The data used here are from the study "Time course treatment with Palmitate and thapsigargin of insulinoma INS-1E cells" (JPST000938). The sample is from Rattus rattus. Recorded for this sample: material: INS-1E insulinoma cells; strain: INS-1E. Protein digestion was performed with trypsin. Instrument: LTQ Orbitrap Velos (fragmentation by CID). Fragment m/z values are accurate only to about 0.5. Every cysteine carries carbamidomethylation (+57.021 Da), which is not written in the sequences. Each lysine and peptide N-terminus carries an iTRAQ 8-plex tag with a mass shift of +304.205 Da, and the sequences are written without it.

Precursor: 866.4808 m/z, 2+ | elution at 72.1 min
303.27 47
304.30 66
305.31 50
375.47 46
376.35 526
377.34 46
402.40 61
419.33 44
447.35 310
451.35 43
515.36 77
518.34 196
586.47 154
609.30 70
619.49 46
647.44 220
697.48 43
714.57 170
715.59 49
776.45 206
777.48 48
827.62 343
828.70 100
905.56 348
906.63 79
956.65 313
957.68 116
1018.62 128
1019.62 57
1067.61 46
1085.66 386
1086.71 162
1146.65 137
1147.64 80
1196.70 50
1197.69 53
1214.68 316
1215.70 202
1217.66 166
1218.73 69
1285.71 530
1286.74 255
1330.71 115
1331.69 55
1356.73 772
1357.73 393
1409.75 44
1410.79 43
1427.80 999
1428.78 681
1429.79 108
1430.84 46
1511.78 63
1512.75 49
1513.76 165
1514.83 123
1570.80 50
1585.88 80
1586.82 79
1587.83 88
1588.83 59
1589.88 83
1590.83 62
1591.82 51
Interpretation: AAAEEELQALVQR
Posterior probability: 99%
PTMs: only the fixed ones
Chemical formula: C67[13C]7H126N21[15N]O25
Intensity explained: 70%
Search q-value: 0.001
Source protein: Golgin B1 (Golgb1, G3V6A8)
Observed mass: 1730.947 Da
Order not shown by the fragments: Q12-R13
Annotation: {"303.27": "y2+", "402.40": "y3+", "515.36": "y4+", "586.47": "y5+", "714.57": "y6+", "827.62": "y7+", "956.65": "y8+", "1085.66": "y9+", "1214.68": "y10+", "1285.71": "y11+", "1356.73": "y12+", "376.35": "b1+", "447.35": "b2+", "518.34": "b3+", "647.44": "b4+", "776.45": "b5+", "905.56": "b6+", "1018.62": "b7+", "1146.65": "b8+", "1217.66": "b9+", "1330.71": "b10+", "697.48": "y6-NH3+", "1067.61": "y9-H2O+", "1196.70": "y10-H2O+", "1197.69": "y10-NH3+", "419.33": "a2+", "619.49": "a4+", "377.34": "b1+ isotope", "715.59": "y6+ isotope", "777.48": "b5+ isotope", "828.70": "y7+ isotope", "906.63": "b6+ isotope", "957.68": "y8+ isotope", "1019.62": "b7+ isotope", "1086.71": "y9+ isotope", "1147.64": "b8+ isotope", "1215.70": "y10+ isotope", "1218.73": "b9+ isotope", "1286.74": "y11+ isotope", "1331.69": "b10+ isotope", "1357.73": "y12+ isotope"}